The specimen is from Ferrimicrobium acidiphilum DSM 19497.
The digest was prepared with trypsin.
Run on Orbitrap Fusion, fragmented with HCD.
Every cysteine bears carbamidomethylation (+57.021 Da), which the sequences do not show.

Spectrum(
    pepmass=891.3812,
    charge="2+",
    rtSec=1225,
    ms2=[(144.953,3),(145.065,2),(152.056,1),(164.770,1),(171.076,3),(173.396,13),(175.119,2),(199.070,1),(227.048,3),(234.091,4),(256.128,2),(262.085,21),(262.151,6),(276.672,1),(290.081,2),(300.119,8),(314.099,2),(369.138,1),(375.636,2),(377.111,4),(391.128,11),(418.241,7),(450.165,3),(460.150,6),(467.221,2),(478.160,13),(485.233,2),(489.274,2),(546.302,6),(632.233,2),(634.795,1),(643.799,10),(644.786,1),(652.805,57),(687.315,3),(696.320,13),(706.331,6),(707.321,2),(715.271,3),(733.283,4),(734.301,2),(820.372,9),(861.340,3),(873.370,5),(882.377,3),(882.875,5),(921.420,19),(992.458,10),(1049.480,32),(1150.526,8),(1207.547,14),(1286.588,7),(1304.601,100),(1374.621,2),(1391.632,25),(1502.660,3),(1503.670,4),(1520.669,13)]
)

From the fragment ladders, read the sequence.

The precursor sits at m/z 891.3812 with charge 2+, so the neutral mass is 1780.748 Da.

The y series is read from the C-terminus and starts from water plus a proton (19.018):
y1 175.119: +156.101 = R
y2 262.151: +87.032 = S
y(n) 418.241: +156.090 = possibly R, or G + V (order not shown)
y(n) 489.274: +71.033 = A
y(n) 546.302: +57.028 = G
y(n) 706.331: +160.029 = C(+57.02)
y(n) 820.372: +114.041 = N
y(n) 921.420: +101.048 = T
y(n) 992.458: +71.038 = A
y(n) 1049.480: +57.022 = G
y(n) 1150.526: +101.046 = T
y(n) 1207.547: +57.021 = G
y(n) 1304.601: +97.054 = P
y(n) 1391.632: +87.031 = S
y(n) 1520.669: +129.037 = E
Delta mass, final y ion to intact peptide (MH+): 261.09 = possibly C(+57.02) + T, or M(+15.99) + N (order not shown)

b series read N-terminus first; origin at a proton (1.007):
b2 262.085: +261.078 = possibly C(+57.02) + T, or M(+15.99) + N (order not shown)
b3 391.128: +129.043 = E
b4 478.160: +87.032 = S
b6 632.233: +154.073 = possibly G + P (order not shown)
b7 733.283: +101.050 = T
b(n) 861.340: +128.057 = possibly Q, or A + G (order not shown)

What the steps support is [gap 261.078]ESPGTGATNCGA[gap 156.090]SR; they leave the rest open.

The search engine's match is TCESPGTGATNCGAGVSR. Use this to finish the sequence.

- TC[Carbamidomethyl]: calculated 261.078, observed 261.078
- GV: calculated 156.090, observed 156.090
Whole peptide: calculated 1780.747 Da, measured 1780.748.

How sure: 99%
Peak labels:
m/z 175.119: y1
m/z 234.091: a2
m/z 256.128: internal-PGT
m/z 262.085: b2
m/z 262.151: y2
m/z 290.081: internal-CE
m/z 377.111: internal-CES
m/z 391.128: b3
m/z 418.241: y4
m/z 450.165: a4
m/z 460.150: b4-18
m/z 478.160: b4
m/z 485.233: internal-PGTGAT
m/z 489.274: y5
m/z 546.302: y6
m/z 632.233: b6
m/z 643.799: y14-18^2+
m/z 652.805: y14^2+
m/z 687.315: y15-18^2+
m/z 696.320: y15^2+
m/z 706.331: y7
m/z 715.271: b7-18
m/z 733.283: b7
m/z 820.372: y8
m/z 861.340: b9
m/z 882.377: precursor-18^2+
m/z 882.875: precursor-17^2+
m/z 921.420: y9
m/z 992.458: y10
m/z 1049.480: y11
m/z 1150.526: y12
m/z 1207.547: y13
m/z 1286.588: y14-18
m/z 1304.601: y14
m/z 1391.632: y15
m/z 1502.660: y16-18
m/z 1503.670: y16-18 iso1
m/z 1520.669: y16